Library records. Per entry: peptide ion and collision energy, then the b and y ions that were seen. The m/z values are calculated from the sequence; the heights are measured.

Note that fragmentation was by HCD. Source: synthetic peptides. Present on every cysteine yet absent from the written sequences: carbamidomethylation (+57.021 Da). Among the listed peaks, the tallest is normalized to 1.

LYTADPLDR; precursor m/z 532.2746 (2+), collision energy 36
175.119|0.323 y1
250.645|0.021 y4++
277.155|0.097 b2
290.146|0.030 y2
378.202|0.041 b3
403.230|0.064 y3
500.283|1.000 y4
615.310|0.083 y5
686.347|0.090 y6
787.394|0.333 y7
950.458|0.051 y8

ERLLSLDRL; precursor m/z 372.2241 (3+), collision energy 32
132.102|0.120 y1
258.661|0.039 y4++
286.151|0.652 b2
288.203|0.349 y2
399.235|0.478 b3
403.230|1.000 y3
512.319|0.228 b4
516.314|0.443 y4
599.351|0.158 b5
603.346|0.480 y5

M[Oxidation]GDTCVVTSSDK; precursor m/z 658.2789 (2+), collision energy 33
147.113|0.285 y1
205.064|0.382 b2
320.091|0.263 b3
349.172|0.201 y3
436.204|0.331 y4
537.251|1.000 y5
636.320|0.790 y6
735.388|0.415 y7
895.419|0.409 y8
996.467|0.325 y9

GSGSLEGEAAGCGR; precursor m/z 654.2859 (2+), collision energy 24
145.061|0.024 b2
175.119|0.016 y1
202.082|0.009 b3
232.140|0.071 y2
289.114|0.116 b4
392.171|0.062 y3
402.198|0.139 b5
449.193|0.383 y4
453.690|0.022 y9++
510.232|0.086 y10++
520.230|0.326 y5
531.241|0.156 b6
553.748|0.037 y11++
582.259|0.070 y12++
588.262|0.028 b7
591.267|0.428 y6
625.775|0.020 y13++
717.305|0.084 b8
720.309|0.163 y7
777.331|1.000 y8
788.342|0.072 b9
859.379|0.082 b10
906.373|0.710 y9
916.401|0.015 b11
1019.457|0.173 y10
1076.431|0.017 b12
1106.490|0.021 y11
1133.453|0.008 b13
1163.511|0.022 y12

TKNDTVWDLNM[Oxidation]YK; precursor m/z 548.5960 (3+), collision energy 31
147.113|0.227 y1
230.150|0.133 b2
280.637|0.105 b5++
310.176|0.142 y2
342.673|0.045 y5++
344.193|0.029 b3
423.211|0.050 b7++
457.212|0.161 y3
459.220|0.217 b4
480.725|0.031 b8++
493.226|0.152 y7++
560.267|0.505 b5
571.254|0.595 y4
659.336|0.745 b6
684.339|0.619 y5
799.365|1.000 y6
845.415|0.039 b7
960.442|0.137 b8
985.445|0.587 y7

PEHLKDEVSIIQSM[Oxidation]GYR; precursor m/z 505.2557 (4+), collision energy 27
175.119|0.107 y1
227.103|0.087 b2
271.623|0.061 y4++
303.174|0.043 b5++
315.139|0.159 y5++
364.162|0.065 b3
379.169|0.085 y6++
395.204|0.513 y3
425.209|0.065 b7++
474.743|0.114 b8++
477.246|0.075 b4
518.259|0.701 b9++
542.239|0.250 y4
552.287|0.099 y14+++
574.801|1.000 b10++
629.271|0.921 y5
631.343|0.354 b11++
695.372|0.083 b12++
757.330|0.419 y6
948.479|0.050 b8
1035.510|0.137 b9
1148.595|0.065 b10

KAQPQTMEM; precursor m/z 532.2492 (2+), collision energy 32
150.058|1.000 y1
200.139|0.075 b2
277.158|0.077 b5++
279.101|0.201 y2
327.682|0.171 b6++
328.198|0.748 b3
410.141|0.032 y3
425.251|0.035 b4
511.189|0.026 y4
553.309|0.288 b5
654.357|0.749 b6
736.300|0.248 y6
785.397|0.643 b7
914.440|0.448 b8

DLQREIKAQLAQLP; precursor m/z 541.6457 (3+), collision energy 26
116.071|1.000 y1
229.118|0.031 b2
229.155|0.161 y2
513.278|0.026 b4
541.334|0.101 y5
541.801|0.305 b9++
598.343|0.174 b10++
633.862|0.269 b11++
697.891|0.657 b12++
740.430|0.192 y7
754.433|0.451 b13++
755.405|0.510 b6
883.500|0.047 b7
954.537|0.027 b8
1082.595|0.035 b9
1195.679|0.025 b10

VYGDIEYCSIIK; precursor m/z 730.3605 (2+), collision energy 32
147.113|0.143 y1
260.197|0.142 y2
263.139|0.448 b2
320.160|0.106 b3
373.281|0.060 y3
435.187|0.227 b4
460.313|0.169 y4
513.270|0.007 y8++
548.271|0.016 b5
620.344|0.251 y5
677.314|0.014 b6
680.826|0.022 y11++
783.407|0.446 y6
912.450|0.611 y7
1025.534|0.275 y8
1140.561|0.161 y9
1197.582|1.000 y10
1360.645|0.143 y11